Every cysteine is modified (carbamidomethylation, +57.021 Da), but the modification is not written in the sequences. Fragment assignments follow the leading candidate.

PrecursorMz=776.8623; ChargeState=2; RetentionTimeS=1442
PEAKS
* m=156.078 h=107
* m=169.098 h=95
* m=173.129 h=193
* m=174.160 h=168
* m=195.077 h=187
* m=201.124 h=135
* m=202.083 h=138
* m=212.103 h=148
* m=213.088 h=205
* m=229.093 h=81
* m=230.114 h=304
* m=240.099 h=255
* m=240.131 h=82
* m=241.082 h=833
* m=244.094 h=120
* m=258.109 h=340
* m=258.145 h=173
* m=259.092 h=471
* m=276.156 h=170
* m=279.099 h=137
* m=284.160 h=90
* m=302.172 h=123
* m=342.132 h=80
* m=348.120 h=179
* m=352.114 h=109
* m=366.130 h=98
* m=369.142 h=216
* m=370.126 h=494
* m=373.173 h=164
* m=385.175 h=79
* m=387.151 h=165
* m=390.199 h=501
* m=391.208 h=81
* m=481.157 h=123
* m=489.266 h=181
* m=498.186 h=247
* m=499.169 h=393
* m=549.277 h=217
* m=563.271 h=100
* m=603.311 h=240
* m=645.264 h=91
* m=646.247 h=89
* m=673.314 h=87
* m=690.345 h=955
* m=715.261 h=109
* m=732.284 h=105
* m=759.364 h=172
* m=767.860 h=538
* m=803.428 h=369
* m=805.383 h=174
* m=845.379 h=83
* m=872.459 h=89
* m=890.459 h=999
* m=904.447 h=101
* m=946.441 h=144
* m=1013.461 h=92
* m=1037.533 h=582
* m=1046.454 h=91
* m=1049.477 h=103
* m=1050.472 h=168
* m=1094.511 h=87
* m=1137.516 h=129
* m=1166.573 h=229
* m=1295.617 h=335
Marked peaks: y2 at 276.156 | y3 at 390.199 | y4 at 489.266 | y5 at 603.311 | y6 at 690.345 | y7 at 803.428 | y8 at 890.459 | y9 at 1037.533 | y10 at 1166.573 | y11 at 1295.617 | b2 at 258.109 | b3 at 387.151 | y2-H2O at 258.145 | y3-NH3 at 373.173 | y6-NH3 at 673.314 | b2-H2O at 240.099 | b2-NH3 at 241.082 | b3-H2O at 369.142 | b3-NH3 at 370.126 | b4-H2O at 498.186 | b4-NH3 at 499.169 | b6-H2O at 732.284 | b7-H2O at 845.379 | b9-H2O at 1046.454 | a2 at 230.114 | precursor-H2O++ at 767.860 | internal SI-CO at 173.129 | internal SI at 201.124 | internal SN at 202.083 | internal NE at 244.094 | internal EE at 259.092
ID: QEEEFSISNVNEK 0.99
PTMs: none | Calculated monoisotopic mass: 1551.7053 Da | Intensity explained: 71% | Bond coverage: 10 of 12 | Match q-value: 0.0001 | Stretches of unproven order: Q1-E2, E12-K13

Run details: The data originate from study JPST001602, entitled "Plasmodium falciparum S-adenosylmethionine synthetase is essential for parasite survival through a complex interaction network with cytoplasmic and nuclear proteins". Peptides were generated by digestion with trypsin. Method used for fragmentation: HCD.